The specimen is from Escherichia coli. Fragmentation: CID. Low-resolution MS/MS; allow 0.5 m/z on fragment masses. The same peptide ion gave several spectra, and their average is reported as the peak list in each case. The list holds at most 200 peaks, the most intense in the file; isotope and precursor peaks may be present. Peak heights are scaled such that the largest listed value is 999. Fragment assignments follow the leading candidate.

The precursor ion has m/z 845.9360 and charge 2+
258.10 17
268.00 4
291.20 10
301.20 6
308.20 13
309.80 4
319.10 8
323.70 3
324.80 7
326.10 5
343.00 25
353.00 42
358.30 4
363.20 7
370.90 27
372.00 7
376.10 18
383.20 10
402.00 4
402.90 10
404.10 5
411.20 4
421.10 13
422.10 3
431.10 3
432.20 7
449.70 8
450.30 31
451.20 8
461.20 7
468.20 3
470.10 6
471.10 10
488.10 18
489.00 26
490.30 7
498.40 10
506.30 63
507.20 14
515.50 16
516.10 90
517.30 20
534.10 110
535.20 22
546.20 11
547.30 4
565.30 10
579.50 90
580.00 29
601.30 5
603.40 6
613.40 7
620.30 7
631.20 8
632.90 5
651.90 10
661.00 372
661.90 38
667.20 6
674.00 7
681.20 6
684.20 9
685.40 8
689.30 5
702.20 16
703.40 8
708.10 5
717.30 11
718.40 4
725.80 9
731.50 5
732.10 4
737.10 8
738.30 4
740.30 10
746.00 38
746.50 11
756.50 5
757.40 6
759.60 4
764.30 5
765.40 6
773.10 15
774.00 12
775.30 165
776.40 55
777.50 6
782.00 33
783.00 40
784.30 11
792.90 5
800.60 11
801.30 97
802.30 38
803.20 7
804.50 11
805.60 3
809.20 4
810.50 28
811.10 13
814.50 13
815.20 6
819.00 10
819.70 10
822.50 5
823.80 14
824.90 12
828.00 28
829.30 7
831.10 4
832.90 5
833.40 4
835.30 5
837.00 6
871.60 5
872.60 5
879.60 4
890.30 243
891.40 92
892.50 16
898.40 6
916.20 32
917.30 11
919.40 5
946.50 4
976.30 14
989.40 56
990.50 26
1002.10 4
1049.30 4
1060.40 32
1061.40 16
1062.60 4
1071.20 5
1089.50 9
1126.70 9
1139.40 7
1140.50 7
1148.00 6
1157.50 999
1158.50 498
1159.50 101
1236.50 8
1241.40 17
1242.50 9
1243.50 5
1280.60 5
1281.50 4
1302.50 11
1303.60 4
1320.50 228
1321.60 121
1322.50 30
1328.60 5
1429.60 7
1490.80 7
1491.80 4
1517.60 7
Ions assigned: y_4 = 450.30, y_7 +PLD = 775.30, y_8 +D = 890.30, y_9 +V = 989.40, y_10 +A = 1060.40, y_11 +P = 1157.50, y_11++ = 579.50, y_12 +Y = 1320.50, y_12++ = 661.00, y_14++ +GI = 746.00, b_5 = 534.10, b_8 +PAV = 801.30, b_4-H2O = 353.00, b_5-H2O = 516.10, a_4 = 343.00, a_5 = 506.30, y_4 isotope = 451.20, b_5 isotope = 535.20, y_7 isotope = 776.40, y_8 isotope = 891.40, y_9 isotope = 990.50, y_10 isotope = 1061.40, y_11 isotope = 1158.50, y_12 isotope = 1321.60
Interpretation: SLGIYPAVDPLDSTSR
Confidence in the match: 99%
Molecular formula: C74H119N19O26
Protein: ATP synthase subunit beta (atpD, P0ABB4)
Organism: Escherichia coli
Residues whose order the peaks leave open: S1-L2, G3-I4, P10-D12, S13-R16